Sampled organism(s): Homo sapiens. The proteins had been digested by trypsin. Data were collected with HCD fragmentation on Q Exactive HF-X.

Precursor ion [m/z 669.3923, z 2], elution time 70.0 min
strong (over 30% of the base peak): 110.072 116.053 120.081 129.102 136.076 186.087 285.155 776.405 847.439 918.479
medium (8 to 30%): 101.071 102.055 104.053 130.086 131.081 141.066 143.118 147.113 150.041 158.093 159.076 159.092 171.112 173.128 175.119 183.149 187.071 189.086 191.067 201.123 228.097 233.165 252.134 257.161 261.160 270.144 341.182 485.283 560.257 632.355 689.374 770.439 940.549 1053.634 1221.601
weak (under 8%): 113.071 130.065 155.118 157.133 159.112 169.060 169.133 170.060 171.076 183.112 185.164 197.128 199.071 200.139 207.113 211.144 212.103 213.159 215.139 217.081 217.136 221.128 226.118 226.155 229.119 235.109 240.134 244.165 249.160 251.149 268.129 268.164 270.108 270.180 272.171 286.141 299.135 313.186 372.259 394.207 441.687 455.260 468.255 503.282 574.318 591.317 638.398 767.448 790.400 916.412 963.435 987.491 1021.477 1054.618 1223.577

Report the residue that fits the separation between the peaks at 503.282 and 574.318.
The step is 71.036; alanine (A) has residue mass 71.037 and matches it.

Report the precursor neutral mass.
1336.770 Da = 2 × (m/z − 1.00728).

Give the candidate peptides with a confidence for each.
- NAVLGLPVALQDK 99%

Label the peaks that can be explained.
101.071 (Q immonium); 129.102 (y1-H2O); 130.086 (y1-NH3); 147.113 (y1); 158.093 (a2); 169.060 (b2-NH3); 186.087 (b2); 257.161 (a3); 268.129 (b3-NH3); 285.155 (b3); 455.260 (b5); 503.282 (y4); 574.318 (y5); 770.439 (y7); 940.549 (y9); 1053.634 (y10)

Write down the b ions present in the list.
b2, b3 and b5.